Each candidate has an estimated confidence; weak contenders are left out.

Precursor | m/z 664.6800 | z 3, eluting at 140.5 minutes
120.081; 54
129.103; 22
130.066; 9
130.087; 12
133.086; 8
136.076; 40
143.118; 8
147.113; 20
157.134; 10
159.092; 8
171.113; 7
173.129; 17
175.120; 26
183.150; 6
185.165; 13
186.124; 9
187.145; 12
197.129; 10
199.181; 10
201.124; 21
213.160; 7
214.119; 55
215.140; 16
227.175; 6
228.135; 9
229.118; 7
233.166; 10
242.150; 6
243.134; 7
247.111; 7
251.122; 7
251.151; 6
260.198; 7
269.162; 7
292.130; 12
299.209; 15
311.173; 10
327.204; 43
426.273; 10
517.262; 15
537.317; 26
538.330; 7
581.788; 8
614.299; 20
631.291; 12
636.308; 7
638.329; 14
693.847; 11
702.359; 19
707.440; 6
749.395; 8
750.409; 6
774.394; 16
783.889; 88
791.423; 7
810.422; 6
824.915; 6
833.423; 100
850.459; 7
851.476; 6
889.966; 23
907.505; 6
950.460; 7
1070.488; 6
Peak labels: 175.120 = y1 | 791.423 = y6 | 517.262 = y8(2+) | 581.788 = y9(2+) | 638.329 = y10(2+) | 702.359 = y11(2+) | 783.889 = y12(2+) | 833.423 = y13(2+) | 889.966 = y14(2+) | 214.119 = b2 | 327.204 = b3 | 426.273 = b4 | 774.394 = y6-NH3 | 693.847 = y11-NH3(2+) | 824.915 = y13-NH3(2+) | 186.124 = a2 | 299.209 = a3 | 185.165 = int IV-CO | 199.181 = int LI-CO | 213.160 = int IV | 215.140 = int LE-CO | 227.175 = int LI | 242.150 = int QL | 243.134 = int LE | 292.130 = int YQ | 120.081 = Imm-F | 136.076 = Imm-Y
Candidate: (+43.01)-GLIVYQLENQPSEFRR (99%)
Modifications: carbamylation on the N-terminus | Chemical formula: C88H138N26O27 | Theoretical neutral mass: 1991.0225 Da | Precursor error: -2.2 ppm | Cleavages seen: 9 of 15 | Residues whose order the peaks leave open: G1-L2, N9-Q10, P11-R15

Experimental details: Sample species: Homo sapiens. Sample conditions: run type: fraction series; strain: HEK293; material: cells; dose: 250 µg peptide; fraction: 03. Digestion: trypsin. The experiment used HCD for fragmentation.